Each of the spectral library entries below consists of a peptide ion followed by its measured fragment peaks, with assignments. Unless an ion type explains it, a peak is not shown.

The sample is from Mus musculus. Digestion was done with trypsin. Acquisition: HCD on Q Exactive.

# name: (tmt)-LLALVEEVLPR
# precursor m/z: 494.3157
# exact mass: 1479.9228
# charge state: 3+
102.055 (0.21) <imm E>, 158.092 (0.05) <y1-NH3>, 175.119 (0.23) <y1>, 201.123 (0.08) <int. VE-CO>, 229.118 (0.09) <int. VE>,
230.170 (0.15) <intact tag>, 241.081 (0.05) <int. EE-H2O>, 255.144 (0.32) <y2-NH3>, 259.092 (0.10) <int. EE>, 272.171 (0.36) <y2>,
315.258 (0.08) <a1>, 340.149 (0.04) <int. VEE-H2O>, 343.253 (0.21) <b1>, 358.160 (0.07) <int. VEE>, 368.228 (0.04) <y3-NH3>,
385.255 (0.20) <y3>, 456.337 (0.38) <b2>, 484.323 (0.29) <y4>, 499.379 (0.06) <a3>, 527.374 (1.00) <b3>,
595.354 (0.05) <y5-H2O>, 612.463 (0.08) <a4>, 613.365 (0.25) <y5>, 640.457 (0.66) <b4>, 724.396 (0.09) <y6-H2O>,
739.526 (0.12) <b5>, 742.407 (0.31) <y6>, 841.475 (0.06) <y7>, 868.568 (0.06) <b6>
Confidence: confident